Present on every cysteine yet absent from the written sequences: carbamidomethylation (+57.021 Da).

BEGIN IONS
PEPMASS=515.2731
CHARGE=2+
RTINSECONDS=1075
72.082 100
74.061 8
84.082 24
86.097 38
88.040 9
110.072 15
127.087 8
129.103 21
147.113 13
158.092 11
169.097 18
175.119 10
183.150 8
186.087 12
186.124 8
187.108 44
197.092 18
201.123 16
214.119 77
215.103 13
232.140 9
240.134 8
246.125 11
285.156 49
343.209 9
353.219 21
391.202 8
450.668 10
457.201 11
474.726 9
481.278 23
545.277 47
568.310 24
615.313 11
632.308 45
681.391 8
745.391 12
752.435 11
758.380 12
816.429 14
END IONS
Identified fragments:
Imm-V 72.08
Imm-K-NH3 84.08
Imm-L/I 86.10
y1-H2O 129.10
y1 147.11
internal-NA-CO 158.09
internal-NA 186.09
a2 186.12
b2-NH3 197.09
internal-IS 201.12
b2 214.12
b3 285.16
y3 391.20
y5-CH4SO 481.28
y5 545.28
y6-CH4SO 568.31
y6 632.31
y7-CH4SO 681.39
y7 745.39
y8-CH4SO 752.44
y8 816.43
Potential peptides:
  VNAISPGPM[Oxidation]K (99%)
Calculated mass: 1028.5325 Da | Matched intensity: 70% | Backbone bonds with an ion: 6 of 9 | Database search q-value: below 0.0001 | Protein match: Enoyl-[acyl-carrier-protein] reductase [NADH] (Pden_1651, A1B2K4) | Position in protein: 184-193 | Protein's organism: Paracoccus denitrificans | Precursor neutral mass: 1028.532 Da

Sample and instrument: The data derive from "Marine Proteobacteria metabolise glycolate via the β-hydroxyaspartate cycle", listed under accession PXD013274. Sample: Paracoccus denitrificans PD1222. Experimental condition: strain: PD1222; material: cells; time: mid-exponential phase; extract: SDS lysate, tryptic peptides (SP3). The digestion used trypsin. Acquired on Q Exactive.